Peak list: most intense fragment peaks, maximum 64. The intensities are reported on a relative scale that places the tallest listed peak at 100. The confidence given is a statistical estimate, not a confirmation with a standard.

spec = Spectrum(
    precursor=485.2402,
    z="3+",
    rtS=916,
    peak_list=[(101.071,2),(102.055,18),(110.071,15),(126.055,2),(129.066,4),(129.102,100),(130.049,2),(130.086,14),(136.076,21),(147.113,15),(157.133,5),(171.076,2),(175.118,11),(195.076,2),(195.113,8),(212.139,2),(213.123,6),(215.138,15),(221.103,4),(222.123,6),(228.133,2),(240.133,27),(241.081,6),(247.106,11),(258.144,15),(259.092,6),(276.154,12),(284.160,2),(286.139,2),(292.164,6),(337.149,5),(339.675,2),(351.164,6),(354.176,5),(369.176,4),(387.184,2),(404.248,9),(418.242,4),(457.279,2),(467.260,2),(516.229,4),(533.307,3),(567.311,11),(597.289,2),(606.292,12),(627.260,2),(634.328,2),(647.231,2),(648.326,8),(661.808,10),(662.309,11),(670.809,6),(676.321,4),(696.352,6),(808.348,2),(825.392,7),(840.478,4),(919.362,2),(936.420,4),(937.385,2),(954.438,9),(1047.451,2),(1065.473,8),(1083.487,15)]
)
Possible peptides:
  IEKEEEEYKEK | 99%
Modified residues: none
Chemical formula: C63H100N14O25
Theoretical neutral mass: 1452.6984 Da
Mass error: +0.3 ppm
Observed mass: 1452.699 Da
Order not shown by the fragments: none
Peak labels:
| m/z | ion |
|---|---|
| 129.10 | y1-H2O |
| 136.08 | imm(Y) |
| 102.06 | imm(E) |
| 1083.49 | y8 |
| 215.14 | a2 |
| 258.14 | y2-H2O |
| 147.11 | y1 |
| 130.09 | y1-NH3 |
| 276.15 | y2 |
| 606.29 | y9(2+) |
| 567.31 | y4 |
| 662.31 | y10-H2O(2+) 13C |
| 661.81 | y10-H2O(2+) |
| 404.25 | y3 |
| 954.44 | y7 |
| 1065.47 | y8-H2O |
| 825.39 | y6 |
| 670.81 | y10(2+) |
| 696.35 | y5 |
| 936.42 | y7-H2O |
| 516.23 | int EKEE |
| 369.18 | int EKE-H2O |
| 284.16 | y4(2+) |
| 387.18 | int EKE |
| 597.29 | y9-H2O(2+) |
| 339.68 | y5-H2O(2+) |

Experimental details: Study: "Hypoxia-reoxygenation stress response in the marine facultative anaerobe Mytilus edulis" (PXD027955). The sample was taken from Mytilus edulis. Experimental condition: material: digestive gland mitochondria; extract: phosphoprotein enrichment; treatment: hypoxia-reoxygenation (10 min anoxia, 15 min reoxygenation). Enzymatic digestion was performed using trypsin. For these measurements the instrument was Q Exactive.